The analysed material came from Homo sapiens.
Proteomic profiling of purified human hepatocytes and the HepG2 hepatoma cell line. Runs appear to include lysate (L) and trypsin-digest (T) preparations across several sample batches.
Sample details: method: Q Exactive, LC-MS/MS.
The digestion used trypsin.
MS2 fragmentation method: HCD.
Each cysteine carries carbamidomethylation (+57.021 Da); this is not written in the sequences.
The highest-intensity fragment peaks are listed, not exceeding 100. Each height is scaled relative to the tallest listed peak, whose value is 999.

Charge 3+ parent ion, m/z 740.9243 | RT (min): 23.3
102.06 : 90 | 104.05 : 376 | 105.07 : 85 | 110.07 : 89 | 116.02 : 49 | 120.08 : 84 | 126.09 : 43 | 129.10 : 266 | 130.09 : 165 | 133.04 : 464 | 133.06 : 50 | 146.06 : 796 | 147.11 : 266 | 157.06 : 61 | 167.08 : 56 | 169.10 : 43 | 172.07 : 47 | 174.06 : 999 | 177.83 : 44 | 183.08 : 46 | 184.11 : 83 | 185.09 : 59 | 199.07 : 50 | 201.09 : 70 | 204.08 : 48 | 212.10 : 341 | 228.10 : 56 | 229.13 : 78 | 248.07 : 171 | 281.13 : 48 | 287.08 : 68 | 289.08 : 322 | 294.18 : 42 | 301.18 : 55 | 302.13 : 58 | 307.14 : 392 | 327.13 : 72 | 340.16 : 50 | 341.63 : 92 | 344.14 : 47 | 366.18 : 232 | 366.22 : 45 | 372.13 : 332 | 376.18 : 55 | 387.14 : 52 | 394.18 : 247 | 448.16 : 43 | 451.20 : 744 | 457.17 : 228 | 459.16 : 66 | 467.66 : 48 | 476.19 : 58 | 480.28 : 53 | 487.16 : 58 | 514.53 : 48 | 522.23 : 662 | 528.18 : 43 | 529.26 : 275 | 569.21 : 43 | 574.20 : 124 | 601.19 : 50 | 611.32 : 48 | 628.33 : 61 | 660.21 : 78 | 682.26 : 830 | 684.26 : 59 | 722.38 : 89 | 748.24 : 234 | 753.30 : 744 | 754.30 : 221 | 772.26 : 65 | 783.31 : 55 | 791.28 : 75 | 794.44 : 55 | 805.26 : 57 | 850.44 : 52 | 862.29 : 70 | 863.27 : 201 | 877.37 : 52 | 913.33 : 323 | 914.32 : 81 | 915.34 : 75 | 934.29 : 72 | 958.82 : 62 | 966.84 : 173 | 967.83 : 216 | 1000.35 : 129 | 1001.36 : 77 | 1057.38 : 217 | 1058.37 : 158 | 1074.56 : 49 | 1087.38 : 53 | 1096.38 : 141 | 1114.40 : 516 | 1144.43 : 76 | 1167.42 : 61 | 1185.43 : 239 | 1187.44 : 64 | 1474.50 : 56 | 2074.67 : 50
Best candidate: [Acetyl]-MDPNCSCEAGGSCACAGSCK (99%)
Modifications: acetylation on the N-terminus | Theoretical neutral mass: 2219.7469 Da | Error: +1.9 ppm | Intensity explained: 70% | Bonds covered: 15 of 19 | Order taken from the database: P3-C5, C7-E8, G11-S12
Fragment matches: 174.06 b(1); 682.26 y(6); 146.06 a(1); 451.20 y(4); 753.30 y(7); 522.23 y(5); 1114.40 y(11); 133.04 imm. C(cam); 307.14 y(2); 104.05 imm. M; 212.10 int. PN; 372.13 int. PNC; 913.33 y(8); 289.08 b(2); 147.11 y(1); 129.10 y(1)-H2O; 394.18 y(3); 1185.43 y(12); 748.24 int. PNCSCE; 457.17 y(8)++; 1057.38 y(10); 966.84 y(18)++; 248.07 int. CS; 130.09 y(1)-NH3; 1096.38 y(11)-H2O; 341.63 y(6)++; 102.06 imm. E; 184.11 int. PN-CO; 660.21 b(5); 327.13 int. DPN; 201.09 int. EA; 459.16 int. PNCS; 772.26 y(15)-H2O++; 1167.42 y(12)-H2O; 487.16 int. DPNC; 1474.50 y(14); 2074.67 b(19); 183.08 int. EA-H2O